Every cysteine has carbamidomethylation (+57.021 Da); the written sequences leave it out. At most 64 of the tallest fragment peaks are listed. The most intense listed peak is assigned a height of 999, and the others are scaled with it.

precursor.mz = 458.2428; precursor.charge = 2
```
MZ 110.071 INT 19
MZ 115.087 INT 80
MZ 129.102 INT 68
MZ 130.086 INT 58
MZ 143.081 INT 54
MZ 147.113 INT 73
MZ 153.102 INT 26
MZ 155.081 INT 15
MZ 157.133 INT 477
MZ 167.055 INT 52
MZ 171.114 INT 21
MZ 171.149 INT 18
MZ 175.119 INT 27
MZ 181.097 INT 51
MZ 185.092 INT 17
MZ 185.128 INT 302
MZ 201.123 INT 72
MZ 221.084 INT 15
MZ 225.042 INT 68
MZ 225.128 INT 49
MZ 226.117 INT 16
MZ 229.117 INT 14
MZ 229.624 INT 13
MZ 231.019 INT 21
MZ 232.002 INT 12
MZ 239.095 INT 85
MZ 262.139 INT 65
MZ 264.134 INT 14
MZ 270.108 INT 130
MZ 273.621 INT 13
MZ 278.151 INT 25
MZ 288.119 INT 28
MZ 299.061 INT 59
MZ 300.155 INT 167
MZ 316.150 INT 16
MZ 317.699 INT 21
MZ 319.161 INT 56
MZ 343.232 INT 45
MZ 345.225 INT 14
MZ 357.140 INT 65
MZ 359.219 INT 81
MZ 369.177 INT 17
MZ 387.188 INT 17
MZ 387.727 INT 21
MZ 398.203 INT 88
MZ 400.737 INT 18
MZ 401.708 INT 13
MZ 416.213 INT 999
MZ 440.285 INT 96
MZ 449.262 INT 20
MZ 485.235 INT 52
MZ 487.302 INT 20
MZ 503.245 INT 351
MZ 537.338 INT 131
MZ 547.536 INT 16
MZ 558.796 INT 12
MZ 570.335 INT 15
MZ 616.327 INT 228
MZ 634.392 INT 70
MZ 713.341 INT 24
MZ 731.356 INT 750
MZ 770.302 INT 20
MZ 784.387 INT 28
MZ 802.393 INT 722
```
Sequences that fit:
#1 IADLSPGDK: 0.99
Elemental formula: C39H66N10O15 | Calculated mass: 914.4709 Da | Error: +0.1 ppm | Intensity explained: 78% | Backbone bonds with an ion: 8 of 8 | From protein: NCK-interacting protein with SH3 domain (NCKIPSD, Q9NZQ3) | Taxon: Homo sapiens | Precursor neutral mass: 914.471 Da | Order taken from the database: none
Annotation: 147.113 (y_1 +K) | 262.139 (y_2 +D) | 319.161 (y_3 +G) | 416.213 (y_4 +P) | 503.245 (y_5 +S) | 616.327 (y_6 +L) | 731.356 (y_7 +D) | 802.393 (y_8 +A) | 185.128 (b_2 +IA) | 300.155 (b_3 +D) | 129.102 (y_1-H2O) | 130.086 (y_1-NH3) | 398.203 (y_4-H2O) | 485.235 (y_5-H2O) | 713.341 (y_7-H2O) | 784.387 (y_8-H2O) | 157.133 (a_2) | 155.081 (internal-PG) | 185.092 (internal-SP) | 201.123 (internal-LS) | 229.117 (internal-DL) | 270.108 (internal-PGD) | 316.150 (internal-DLS) | 357.140 (internal-SPGD) | 387.188 (internal-ADLS)

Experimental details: This one is from Homo sapiens. The peptide ions were fragmented by HCD.